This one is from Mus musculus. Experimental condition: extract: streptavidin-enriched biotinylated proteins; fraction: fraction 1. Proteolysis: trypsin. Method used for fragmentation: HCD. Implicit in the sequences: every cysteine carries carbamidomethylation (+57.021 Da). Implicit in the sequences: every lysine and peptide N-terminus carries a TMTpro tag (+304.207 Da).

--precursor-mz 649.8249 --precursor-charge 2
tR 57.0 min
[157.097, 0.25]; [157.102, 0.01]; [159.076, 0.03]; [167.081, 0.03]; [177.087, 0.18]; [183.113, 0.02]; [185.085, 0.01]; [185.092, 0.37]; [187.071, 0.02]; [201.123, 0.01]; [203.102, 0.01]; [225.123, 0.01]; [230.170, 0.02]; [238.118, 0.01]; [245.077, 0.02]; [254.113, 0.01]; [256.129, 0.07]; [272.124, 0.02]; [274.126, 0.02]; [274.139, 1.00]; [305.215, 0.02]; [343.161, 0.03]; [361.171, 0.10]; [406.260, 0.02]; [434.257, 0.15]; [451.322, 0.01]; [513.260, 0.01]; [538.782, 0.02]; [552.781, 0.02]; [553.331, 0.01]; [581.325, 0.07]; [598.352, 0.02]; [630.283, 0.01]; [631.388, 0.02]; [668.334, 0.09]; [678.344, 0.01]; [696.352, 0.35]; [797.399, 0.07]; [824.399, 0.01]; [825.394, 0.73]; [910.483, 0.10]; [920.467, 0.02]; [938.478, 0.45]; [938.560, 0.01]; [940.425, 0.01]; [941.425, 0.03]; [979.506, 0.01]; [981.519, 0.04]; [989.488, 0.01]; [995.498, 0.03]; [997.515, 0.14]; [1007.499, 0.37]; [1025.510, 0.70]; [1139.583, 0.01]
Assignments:
  177.087 y2 +SA
  274.139 y3 +P
  361.171 y4 +S
  434.257 b1 +E
  581.325 b2 +F
  696.352 b3 +D
  825.394 b4 +E
  938.478 b5 +L
  1025.510 b6 +S
  159.076 y2-18
  256.129 y3-18
  343.161 y4-18
  678.344 b3-18
  920.467 b5-18
  1007.499 b6-18
  406.260 a1
  553.331 a2
  797.399 a4
  910.483 a5
  997.515 a6
  157.097 int. SP-28
  167.081 int. SP-18
  183.113 int. LS-18
  185.092 int. SP
  201.123 int. LS
  245.077 int. DE
  254.113 int. SPS-18
  272.124 int. SPS
  305.215 whole tag
Leading candidate: EFDELSPSA (prob. 0.99)
Theoretical neutral mass: 1297.6363 Da | Error: -0.8 ppm | Explained intensity: 92% | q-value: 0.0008 | From protein: Sarcoplasmic/endoplasmic reticulum calcium ATPase 2 (Atp2a2, O55143) | Species: Mus musculus